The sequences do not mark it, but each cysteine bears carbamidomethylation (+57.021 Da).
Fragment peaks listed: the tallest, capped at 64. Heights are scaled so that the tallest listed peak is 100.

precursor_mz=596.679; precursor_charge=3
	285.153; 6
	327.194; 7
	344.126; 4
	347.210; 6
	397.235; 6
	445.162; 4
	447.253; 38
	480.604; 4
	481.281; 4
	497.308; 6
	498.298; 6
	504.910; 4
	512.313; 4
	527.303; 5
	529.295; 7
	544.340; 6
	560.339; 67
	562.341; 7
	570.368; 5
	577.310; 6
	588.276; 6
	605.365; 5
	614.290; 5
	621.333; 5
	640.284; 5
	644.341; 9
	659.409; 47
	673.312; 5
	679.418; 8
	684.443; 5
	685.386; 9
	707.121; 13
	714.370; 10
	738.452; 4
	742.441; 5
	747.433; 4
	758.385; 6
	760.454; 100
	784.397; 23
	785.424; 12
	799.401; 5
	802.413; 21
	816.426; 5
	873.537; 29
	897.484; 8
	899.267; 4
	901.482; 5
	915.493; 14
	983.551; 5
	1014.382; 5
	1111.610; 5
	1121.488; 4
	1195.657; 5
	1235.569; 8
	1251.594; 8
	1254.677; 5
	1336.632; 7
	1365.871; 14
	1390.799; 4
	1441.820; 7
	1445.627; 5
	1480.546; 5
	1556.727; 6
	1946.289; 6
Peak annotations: y4+ = 447.253, y5+ = 560.339, y6+ = 659.409, y7+ = 760.454, y8+ = 873.537, y10++ = 544.340, y13+ = 1390.799, b5+ = 497.308, b6+ = 644.341, b8+ = 802.413, b9+ = 915.493, y7-H2O+ = 742.441, b8-H2O+ = 784.397, b9-H2O+ = 897.484, b11-H2O+ = 1111.610, internal-AVN = 285.153
Suggested sequence: LAVNVM(+15.99)GTLLTVLTQAK
Confidence in the match: almost certain
Chemical formula: C79H142N20O24S
Monoisotopic mass: 1787.0227 Da
Explained intensity: 57%
Bond coverage: 10 of 16
Source protein: Integrator complex subunit 2 (Ints2, Q80UK8)
Protein positions: 1073-1089

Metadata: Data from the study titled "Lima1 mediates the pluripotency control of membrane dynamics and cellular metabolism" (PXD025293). This one is from Mus musculus. Proximity-biotinylated lysates (1 mg) digested with LysC/trypsin; biotinylated peptides enriched with anti-biotin antibody beads; C18 Stage tips; nanoElute C18 90 min gradient; timsTOF Pro positive mode PASEF. Recorded for this sample: treatment: proximity-dependent biotinylation of Lima1 interactors; extract: anti-biotin antibody enrichment of biotinylated peptides. For digestion, trypsin was used. Instrument | timsTOF Pro. Peaks come from MaxQuant's processed lists, in which most multiply charged fragments are given as 1+.